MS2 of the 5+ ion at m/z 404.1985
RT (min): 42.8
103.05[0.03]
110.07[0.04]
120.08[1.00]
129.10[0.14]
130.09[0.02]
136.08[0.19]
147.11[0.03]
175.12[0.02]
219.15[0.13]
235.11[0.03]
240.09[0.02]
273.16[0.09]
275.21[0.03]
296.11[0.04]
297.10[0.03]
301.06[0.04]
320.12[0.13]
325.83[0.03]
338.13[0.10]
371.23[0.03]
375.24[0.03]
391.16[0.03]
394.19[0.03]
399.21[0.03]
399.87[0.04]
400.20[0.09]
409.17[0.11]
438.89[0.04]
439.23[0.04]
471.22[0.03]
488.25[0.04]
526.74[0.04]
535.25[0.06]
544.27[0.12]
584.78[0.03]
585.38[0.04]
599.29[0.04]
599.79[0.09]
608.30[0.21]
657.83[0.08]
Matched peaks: 147.11 y1+, 275.21 y2+, 544.27 y8++, 608.30 y9++, 657.83 y10++, 438.89 y10+++, 338.13 b3+, 409.17 b4+, 129.10 y1-H2O+, 130.09 y1-NH3+, 599.29 y9-H2O++, 599.79 y9-NH3++, 320.12 b3-H2O+, 391.16 b4-H2O+, 235.11 internal YA, 110.07 imm(H), 120.08 imm(F), 136.08 imm(Y), 439.23 y10+++ iso1
Proposed sequence: SSYAFFVQTC(+57.02)REEHKK (confidence 0.90)
Modifications: carbamidomethylation on C10
Precursor mass error: +1.9 ppm
Stretches of unproven order: S1-Y3, T9-H14

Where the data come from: Origin (species): Homo sapiens. Sample conditions: extract: K-GG peptide immunoprecipitation. For these spectra the fragmentation method was HCD.